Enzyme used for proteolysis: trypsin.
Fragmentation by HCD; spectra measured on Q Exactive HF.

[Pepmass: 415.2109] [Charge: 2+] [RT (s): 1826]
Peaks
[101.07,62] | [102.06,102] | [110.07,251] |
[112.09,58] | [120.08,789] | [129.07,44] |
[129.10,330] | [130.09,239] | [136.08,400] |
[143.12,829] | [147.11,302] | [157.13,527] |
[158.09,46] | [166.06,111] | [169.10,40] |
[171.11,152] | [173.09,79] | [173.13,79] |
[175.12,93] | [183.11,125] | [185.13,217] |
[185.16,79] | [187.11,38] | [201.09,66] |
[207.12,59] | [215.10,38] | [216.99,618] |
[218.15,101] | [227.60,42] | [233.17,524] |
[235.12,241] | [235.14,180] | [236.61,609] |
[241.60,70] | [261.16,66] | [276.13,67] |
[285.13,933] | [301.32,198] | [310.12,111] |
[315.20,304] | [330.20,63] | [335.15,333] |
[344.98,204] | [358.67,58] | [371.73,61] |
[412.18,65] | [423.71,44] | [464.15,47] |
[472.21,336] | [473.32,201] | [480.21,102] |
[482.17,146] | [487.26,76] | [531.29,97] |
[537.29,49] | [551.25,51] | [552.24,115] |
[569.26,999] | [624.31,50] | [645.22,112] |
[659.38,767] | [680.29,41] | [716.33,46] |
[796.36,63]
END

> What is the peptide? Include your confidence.
LFPHCGR, 95%

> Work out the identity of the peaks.
110.07,imm(H)
112.09,imm(R-NH3)
120.08,imm(F)
158.09,y1-NH3
175.12,y1
233.17,a2
236.61,y4^2
261.16,b2
285.13,y5^2
335.15,y3
358.67,y6^2
472.21,y4
552.24,y5-NH3
569.26,y5
716.33,y6

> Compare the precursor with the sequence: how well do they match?
The calculated m/z equals 415.2105; accordingly, the error equals +0.9 ppm.